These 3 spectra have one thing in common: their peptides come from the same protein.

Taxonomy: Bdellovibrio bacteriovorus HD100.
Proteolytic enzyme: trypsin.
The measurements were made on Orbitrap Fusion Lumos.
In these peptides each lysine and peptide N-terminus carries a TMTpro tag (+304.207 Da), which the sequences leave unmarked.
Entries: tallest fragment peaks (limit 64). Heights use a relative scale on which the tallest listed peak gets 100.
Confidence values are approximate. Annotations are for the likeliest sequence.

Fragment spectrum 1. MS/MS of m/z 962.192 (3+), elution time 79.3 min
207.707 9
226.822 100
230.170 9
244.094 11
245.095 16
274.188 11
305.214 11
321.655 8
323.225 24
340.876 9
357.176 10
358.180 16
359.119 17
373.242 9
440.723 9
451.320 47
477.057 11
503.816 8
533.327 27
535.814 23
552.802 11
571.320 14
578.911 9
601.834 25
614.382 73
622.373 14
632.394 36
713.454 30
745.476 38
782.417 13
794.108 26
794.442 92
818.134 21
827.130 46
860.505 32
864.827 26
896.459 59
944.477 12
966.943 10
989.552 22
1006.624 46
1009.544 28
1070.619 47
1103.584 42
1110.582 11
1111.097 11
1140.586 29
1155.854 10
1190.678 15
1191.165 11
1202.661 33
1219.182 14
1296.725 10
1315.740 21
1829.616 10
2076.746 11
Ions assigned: y1 451.320, y2 614.382, y3 713.454, y6 1070.619, y6++ 535.814, b2 533.327, b3 632.394, b4 745.476, b5 860.505, b6 989.552, b7 1103.584, b8 1202.661, b9 1315.740, y6-CH4SO 1006.624, y6-CH4SO++ 503.816, int INE 357.176, int PM[Oxidation]L 358.180, int DEN 359.119, whole tag 305.214
Suggested sequence: EVVIDENVINEGAQPM[Oxidation]LVYK - 99%

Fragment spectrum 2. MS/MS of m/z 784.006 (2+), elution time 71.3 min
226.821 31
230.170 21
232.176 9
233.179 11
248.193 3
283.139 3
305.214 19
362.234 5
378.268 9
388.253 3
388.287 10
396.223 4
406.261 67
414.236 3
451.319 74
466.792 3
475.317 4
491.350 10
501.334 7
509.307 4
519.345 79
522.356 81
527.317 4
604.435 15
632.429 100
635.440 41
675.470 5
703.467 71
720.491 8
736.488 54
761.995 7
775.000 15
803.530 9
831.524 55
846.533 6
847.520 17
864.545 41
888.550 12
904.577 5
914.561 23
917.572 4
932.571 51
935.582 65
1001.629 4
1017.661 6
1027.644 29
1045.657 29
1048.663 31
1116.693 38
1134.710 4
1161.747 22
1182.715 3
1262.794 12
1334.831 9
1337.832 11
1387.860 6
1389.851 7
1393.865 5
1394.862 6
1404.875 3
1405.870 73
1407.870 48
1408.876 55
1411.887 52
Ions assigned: y1 451.319, y2 522.356, y3 635.440, y4 736.488, y5 864.545, y6 935.582, y7 1048.663, y8 1161.747, b1 406.261, b2 519.345, b3 632.429, b4 703.467, b5 831.524, b6 932.571, b7 1045.657, b8 1116.693, y5-H2O 846.533, y5-NH3 847.520, y6-H2O 917.572, b2-H2O 501.334, b6-H2O 914.561, b7-H2O 1027.644, a1 378.268, a2 491.350, a3 604.435, a4 675.470, a5 803.530, a6 904.577, a7 1017.661, precursor-H2O++ 775.000, int LAQT 414.236, whole tag 305.214
Suggested sequence: TLLAQTIAK - 99%

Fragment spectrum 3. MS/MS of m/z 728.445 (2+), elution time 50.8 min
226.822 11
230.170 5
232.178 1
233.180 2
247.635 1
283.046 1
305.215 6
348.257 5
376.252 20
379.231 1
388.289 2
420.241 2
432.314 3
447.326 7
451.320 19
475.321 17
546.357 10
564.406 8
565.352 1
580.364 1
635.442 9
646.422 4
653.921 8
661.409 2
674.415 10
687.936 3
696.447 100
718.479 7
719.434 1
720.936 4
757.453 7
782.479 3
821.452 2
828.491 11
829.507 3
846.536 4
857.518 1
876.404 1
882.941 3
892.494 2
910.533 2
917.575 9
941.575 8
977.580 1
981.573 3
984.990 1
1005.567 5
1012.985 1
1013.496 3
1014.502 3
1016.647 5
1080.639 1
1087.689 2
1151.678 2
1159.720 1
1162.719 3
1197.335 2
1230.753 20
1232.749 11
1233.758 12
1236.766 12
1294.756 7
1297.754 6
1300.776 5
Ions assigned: y1 451.320, y2 564.406, y3 635.442, y4 782.479, y5 910.533, y6 981.573, y7 1080.639, b1 376.252, b2 475.321, b3 546.357, b4 674.415, b5 821.452, b6 892.494, b7 1005.567, y4-CH4SO 718.479, y5-CH4SO 846.536, y6-CH4SO 917.575, y7-CH4SO 1016.647, b5-CH4SO 757.453, b6-CH4SO 828.491, b7-CH4SO 941.575, a1 348.257, a2 447.326, a4 646.422, a7 977.580, precursor-CH4SO++ 696.447, precursor-H2O++ 719.434, whole tag 305.215
Suggested sequence: AVAQM[Oxidation]ALK - 99%

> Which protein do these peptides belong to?
ATP-dependent Clp protease ATP-binding subunit ClpX (clpX, Q6MH12).

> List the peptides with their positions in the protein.
TLLAQTIAK (126-134), AVAQMALK (356-363), EVVIDENVINEGAQPMLVYK (394-413).

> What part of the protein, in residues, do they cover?
37 of the 431 residues, or 9%.